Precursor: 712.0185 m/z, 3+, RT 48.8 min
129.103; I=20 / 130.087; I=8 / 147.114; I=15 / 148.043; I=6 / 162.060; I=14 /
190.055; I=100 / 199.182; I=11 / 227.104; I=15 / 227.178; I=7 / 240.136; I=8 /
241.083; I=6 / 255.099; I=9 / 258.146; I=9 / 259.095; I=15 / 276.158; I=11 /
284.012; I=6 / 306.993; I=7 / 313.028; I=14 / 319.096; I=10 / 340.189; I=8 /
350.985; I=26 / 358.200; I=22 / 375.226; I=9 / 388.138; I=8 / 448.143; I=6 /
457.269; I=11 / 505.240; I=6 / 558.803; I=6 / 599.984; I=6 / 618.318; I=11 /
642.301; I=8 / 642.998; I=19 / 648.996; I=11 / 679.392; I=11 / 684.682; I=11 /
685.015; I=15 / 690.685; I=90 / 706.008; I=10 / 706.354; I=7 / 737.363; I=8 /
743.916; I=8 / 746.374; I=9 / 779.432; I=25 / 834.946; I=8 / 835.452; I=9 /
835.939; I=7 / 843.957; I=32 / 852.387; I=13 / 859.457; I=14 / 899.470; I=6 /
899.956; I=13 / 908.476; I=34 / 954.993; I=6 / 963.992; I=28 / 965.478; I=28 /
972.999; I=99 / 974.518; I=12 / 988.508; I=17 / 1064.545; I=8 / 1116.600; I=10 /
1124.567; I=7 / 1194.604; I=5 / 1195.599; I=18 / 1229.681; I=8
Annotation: 147.114 is y1 | 276.158 is y2 | 375.226 is y3 | 618.318 is y5 | 746.374 is y6 | 859.457 is y7 | 988.508 is y8 | 1116.600 is y9 | 558.803 is y9++ | 1229.681 is y10 | 679.392 is y11++ | 743.916 is y12++ | 779.432 is y13++ | 843.957 is y14++ | 908.476 is y15++ | 972.999 is y16++ | 190.055 is b1 | 319.096 is b2 | 448.143 is b3 | 129.103 is y1-H2O | 130.087 is y1-NH3 | 258.146 is y2-H2O | 358.200 is y3-NH3 | 834.946 is y14-H2O++ | 835.452 is y14-NH3++ | 899.470 is y15-H2O++ | 899.956 is y15-NH3++ | 963.992 is y16-H2O++ | 255.099 is b2-CH4SO | 162.060 is a1 | 690.685 is precursor-CH4SO+++ | 706.008 is precursor-H2O+++ | 241.083 is int EE-H2O | 259.095 is int EE | 388.138 is int EEE
Top hit: [Acetyl]-M[Oxidation]EEEAEKLKELQNEVEK 99%
Modifications: acetylation on the N-terminus and oxidation on M1; Calculated monoisotopic mass: 2133.0147 Da; Error: +8.9 ppm; Bonds covered: 15 of 16; Organism: Homo sapiens; Precursor neutral mass: 2133.034 Da; Order not fixed by the main ion series: N13-E14

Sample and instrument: Sample source (organism): Homo sapiens. Fragmentation technique: HCD.